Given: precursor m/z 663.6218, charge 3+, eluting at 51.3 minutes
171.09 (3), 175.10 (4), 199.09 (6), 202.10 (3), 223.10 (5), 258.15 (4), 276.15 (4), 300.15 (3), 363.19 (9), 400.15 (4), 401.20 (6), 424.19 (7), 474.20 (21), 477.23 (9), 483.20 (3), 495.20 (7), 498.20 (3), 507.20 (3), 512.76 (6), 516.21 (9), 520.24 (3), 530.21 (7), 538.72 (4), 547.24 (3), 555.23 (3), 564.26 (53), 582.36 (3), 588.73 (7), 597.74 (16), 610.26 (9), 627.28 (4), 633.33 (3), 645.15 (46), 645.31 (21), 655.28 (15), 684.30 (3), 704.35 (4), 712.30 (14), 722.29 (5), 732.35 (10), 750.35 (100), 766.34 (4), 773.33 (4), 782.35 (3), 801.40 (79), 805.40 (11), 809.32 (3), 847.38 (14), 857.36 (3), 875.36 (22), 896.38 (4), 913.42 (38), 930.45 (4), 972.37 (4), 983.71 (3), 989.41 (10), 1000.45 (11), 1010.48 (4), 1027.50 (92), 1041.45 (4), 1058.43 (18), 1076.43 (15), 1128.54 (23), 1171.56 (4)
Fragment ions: {"y2 +EK": 276.15, "y4 +NS": 477.23, "y5 +S": 564.26, "y7 +SV": 750.35, "y8 +Y": 913.42, "y9 +S": 1000.45, "b5": 655.28, "b6 +G": 712.30, "b7 +Y": 875.36, "b8 +N": 989.41, "b8^2": 495.20, "b9 +S": 1076.43, "b9^2": 538.72, "b15^2": 857.36, "y5-NH3": 547.24, "y6-H2O": 645.31, "y7-H2O": 732.35, "y8-NH3": 896.38, "b4-H2O": 474.20, "b8-NH3": 972.37, "b9-H2O": 1058.43, "b9-NH3^2": 530.21, "a5": 627.28, "YGYN internal": 498.20}
Peptide call: (-17.03)-QDKHYGYNSYSVSNSEK - almost certain
PTMs: cyclisation to pyroglutamate on the N-terminus
Theoretical neutral mass: 1987.8548 Da
Species: Homo sapiens
Order not shown by the fragments: Q1-Y5, S11-V12, N14-S15, E16-K17

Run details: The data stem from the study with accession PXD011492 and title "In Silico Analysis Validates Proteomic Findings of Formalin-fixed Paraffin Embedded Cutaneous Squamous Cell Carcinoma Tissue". Biological source: Homo sapiens. Sample conditions: material: skin tissue, formalin-fixed paraffin-embedded, laser-capture microdissected; clinical group: cutaneous squamous cell carcinoma tumor. enzyme=trypsin. MS instrument: LTQ Orbitrap.